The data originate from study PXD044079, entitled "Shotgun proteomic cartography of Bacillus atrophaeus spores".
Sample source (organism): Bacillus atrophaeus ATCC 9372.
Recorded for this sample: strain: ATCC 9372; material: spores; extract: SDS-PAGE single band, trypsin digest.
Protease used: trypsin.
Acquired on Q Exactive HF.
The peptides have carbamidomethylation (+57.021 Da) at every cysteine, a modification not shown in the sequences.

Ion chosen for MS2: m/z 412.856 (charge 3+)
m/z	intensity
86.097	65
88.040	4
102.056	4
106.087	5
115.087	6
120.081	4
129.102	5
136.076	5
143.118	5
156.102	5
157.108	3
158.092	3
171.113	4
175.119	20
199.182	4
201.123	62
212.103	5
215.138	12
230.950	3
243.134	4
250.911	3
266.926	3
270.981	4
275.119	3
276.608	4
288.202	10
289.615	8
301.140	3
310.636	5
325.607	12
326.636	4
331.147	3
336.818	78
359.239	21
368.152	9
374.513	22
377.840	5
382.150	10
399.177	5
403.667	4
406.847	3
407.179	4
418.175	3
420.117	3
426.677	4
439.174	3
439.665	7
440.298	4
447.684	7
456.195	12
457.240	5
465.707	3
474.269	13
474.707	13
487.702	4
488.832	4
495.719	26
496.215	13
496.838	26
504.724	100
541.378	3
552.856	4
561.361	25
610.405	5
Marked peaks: 86.097 = imm L/I | 88.040 = a1 | 157.108 = y1-H2O | 158.092 = y1-NH3 | 175.119 = y1 | 201.123 = a2 | 212.103 = PN internal | 288.202 = y2 | 336.818 = y9+++ | 359.239 = y3 | 374.513 = y10+++ | 399.177 = y7++ | 407.179 = prec-NH3+++ | 447.684 = y8-NH3++ | 456.195 = y8++ | 457.240 = y4-NH3 | 474.269 = y4 | 495.719 = y9-H2O++ | 496.215 = y9-NH3++ | 504.724 = y9++
Plausible peptides:
1. DIPNVGEDALR, carrying a calcium ion in place of two protons (+37.947 Da) at an undetermined site | 0.90
Protein match: DNA-directed RNA polymerase subunit beta (rpoB, A0ABM5M3Q1) | Protein positions: 812-822